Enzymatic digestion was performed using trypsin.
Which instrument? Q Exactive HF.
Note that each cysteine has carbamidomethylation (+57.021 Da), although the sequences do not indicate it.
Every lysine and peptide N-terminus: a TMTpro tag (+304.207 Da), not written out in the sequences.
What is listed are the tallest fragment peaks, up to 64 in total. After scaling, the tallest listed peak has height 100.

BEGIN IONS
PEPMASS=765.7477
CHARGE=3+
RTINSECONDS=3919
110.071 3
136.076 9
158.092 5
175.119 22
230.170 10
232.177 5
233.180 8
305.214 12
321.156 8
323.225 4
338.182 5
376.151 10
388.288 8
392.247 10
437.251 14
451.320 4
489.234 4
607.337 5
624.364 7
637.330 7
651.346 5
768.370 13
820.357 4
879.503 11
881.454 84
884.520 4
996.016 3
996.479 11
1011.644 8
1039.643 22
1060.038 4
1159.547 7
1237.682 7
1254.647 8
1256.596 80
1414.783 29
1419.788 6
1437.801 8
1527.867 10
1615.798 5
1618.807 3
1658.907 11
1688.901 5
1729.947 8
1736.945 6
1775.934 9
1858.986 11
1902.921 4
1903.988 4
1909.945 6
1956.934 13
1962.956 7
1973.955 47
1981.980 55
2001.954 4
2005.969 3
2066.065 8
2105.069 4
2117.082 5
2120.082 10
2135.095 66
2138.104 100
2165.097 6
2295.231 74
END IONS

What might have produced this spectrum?
SQSKPYDIMAEVYR
How sure: near certain

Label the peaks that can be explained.
136.076 Imm-Y; 158.092 y1-NH3+; 175.119 y1+; 305.214 intact tag; 321.156 y2-NH3+; 338.182 y2+; 376.151 int PYD; 392.247 b1+; 437.251 y3+; 489.234 int PYDI; 607.337 b3+; 637.330 y5+; 768.370 y6+; 881.454 y7+; 996.479 y8+; 1011.644 a4+; 1039.643 b4+; 1159.547 y9+; 1256.596 y10+; 1414.783 b7+; 1527.867 b8+; 1658.907 b9+; 1688.901 y11+; 1729.947 b10+; 1775.934 y12+; 1858.986 b11+; 1903.988 y13+; 2295.231 precursor+